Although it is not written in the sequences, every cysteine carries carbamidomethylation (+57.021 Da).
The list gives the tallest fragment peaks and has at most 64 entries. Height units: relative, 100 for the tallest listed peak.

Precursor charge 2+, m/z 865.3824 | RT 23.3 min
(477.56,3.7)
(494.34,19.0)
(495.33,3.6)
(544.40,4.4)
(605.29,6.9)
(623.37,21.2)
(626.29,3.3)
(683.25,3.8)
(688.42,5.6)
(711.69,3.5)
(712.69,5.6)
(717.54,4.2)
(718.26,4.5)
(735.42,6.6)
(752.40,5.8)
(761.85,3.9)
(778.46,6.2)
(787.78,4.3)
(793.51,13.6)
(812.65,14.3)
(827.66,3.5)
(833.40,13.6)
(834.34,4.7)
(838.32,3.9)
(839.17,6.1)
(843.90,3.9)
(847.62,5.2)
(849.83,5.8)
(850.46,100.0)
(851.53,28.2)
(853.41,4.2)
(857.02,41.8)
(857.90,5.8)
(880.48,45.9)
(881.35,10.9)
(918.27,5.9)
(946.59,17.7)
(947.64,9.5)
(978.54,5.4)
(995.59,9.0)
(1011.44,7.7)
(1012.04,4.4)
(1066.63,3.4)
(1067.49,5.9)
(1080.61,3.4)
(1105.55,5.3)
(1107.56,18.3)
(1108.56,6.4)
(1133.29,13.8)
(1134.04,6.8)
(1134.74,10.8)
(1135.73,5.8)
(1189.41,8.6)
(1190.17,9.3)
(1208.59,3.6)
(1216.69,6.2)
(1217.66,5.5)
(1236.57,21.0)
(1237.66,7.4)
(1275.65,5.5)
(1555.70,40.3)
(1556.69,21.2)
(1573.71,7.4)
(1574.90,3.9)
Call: RGGMAVYDQEEGFDR, probability 99%
Modifications: none
Mass error: -1.3 ppm
Cleavages seen: 7 of 14
Measured neutral mass: 1728.750 Da
Stretches of unproven order: G2-Y7, G12-D14
Labelled peaks: 494.34: y4, 495.33: y4 iso1, 544.40: a6, 605.29: y5-18, 623.37: y5, 717.54: b7-18, 735.42: b7, 752.40: y6, 833.40: b8-17, 834.34: b8-17 iso1, 850.46: b8, 851.53: b8 iso1, 880.48: y7, 881.35: y7 iso1, 978.54: b9, 995.59: y8, 1107.56: b10, 1108.56: b10 iso1, 1208.59: a11, 1236.57: b11, 1237.66: b11 iso1, 1275.65: b12-18, 1555.70: b14, 1573.71: y14, 1574.90: y14 iso1

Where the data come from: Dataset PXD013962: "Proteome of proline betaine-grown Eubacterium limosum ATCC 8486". Source species: Eubacterium limosum. Digestion: trypsin. The experiment used Orbitrap Fusion as its mass spectrometer. The fragment scans are low resolution (about ±0.5 m/z).